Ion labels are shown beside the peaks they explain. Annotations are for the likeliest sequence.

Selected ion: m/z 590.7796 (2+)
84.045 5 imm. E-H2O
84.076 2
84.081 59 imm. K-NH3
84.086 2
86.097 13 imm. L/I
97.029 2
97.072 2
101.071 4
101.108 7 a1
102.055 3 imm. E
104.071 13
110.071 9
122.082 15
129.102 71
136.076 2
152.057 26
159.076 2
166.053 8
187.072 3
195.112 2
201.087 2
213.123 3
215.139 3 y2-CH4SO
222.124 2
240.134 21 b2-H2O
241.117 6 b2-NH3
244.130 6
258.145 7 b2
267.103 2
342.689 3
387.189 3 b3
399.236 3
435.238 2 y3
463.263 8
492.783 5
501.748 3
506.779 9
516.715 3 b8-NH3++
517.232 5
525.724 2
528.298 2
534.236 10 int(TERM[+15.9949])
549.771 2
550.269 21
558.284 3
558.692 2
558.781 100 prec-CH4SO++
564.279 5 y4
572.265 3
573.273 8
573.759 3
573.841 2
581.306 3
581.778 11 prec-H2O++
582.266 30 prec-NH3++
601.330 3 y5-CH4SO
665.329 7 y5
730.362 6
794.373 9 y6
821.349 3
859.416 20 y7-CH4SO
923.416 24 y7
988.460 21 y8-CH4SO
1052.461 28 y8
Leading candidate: KEEETERM[+15.9949]L
Reliability: secure
Mods: oxidation on M8 | Monoisotopic mass: 1179.5442 Da | Mass error: +0.4 ppm | Explained intensity: 59% | Backbone bonds with an ion: 6 of 8 | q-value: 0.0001 | Source protein: Exosome complex exonuclease RRP44 (DIS3, Q9Y2L1) | Protein's organism: Homo sapiens

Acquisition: Sample: Homo sapiens. Conditions of this sample: strain: HMy2.C1R transfected with HLA-B*40:02; material: B lymphoblastoid cells; extract: HLA class I-bound peptides (W6/32 immunoaffinity, acid elution). Undigested sample; no protease applied. Acquired on Q Exactive with HCD.